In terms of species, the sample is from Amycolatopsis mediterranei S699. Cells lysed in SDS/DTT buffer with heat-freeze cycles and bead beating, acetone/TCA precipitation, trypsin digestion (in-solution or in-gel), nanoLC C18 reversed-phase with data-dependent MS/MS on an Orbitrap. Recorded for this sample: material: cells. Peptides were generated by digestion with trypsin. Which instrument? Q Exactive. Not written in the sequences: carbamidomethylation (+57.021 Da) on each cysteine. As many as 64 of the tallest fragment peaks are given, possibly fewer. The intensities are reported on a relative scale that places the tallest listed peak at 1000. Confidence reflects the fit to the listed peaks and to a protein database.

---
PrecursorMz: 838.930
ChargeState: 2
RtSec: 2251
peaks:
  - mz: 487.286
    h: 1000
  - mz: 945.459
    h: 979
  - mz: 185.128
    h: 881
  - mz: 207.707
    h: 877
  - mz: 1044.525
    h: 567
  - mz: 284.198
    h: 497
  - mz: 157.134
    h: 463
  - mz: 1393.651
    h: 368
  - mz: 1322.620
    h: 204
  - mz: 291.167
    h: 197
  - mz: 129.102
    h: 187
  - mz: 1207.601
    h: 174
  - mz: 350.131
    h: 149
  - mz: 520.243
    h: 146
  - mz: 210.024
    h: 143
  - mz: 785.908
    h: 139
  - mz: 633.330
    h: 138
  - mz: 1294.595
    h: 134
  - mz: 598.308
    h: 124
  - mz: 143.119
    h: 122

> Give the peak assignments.
291.167 (y3); 487.286 (y5); 945.459 (y9); 1044.525 (y10); 1207.601 (y11); 1322.620 (y12); 1393.651 (y13); 185.128 (b2); 284.198 (b3); 633.330 (b6); 129.102 (y1-H2O); 598.308 (y6-H2O); 157.134 (a2)

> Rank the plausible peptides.
1. AIVADYVSNQEPVGSK	very high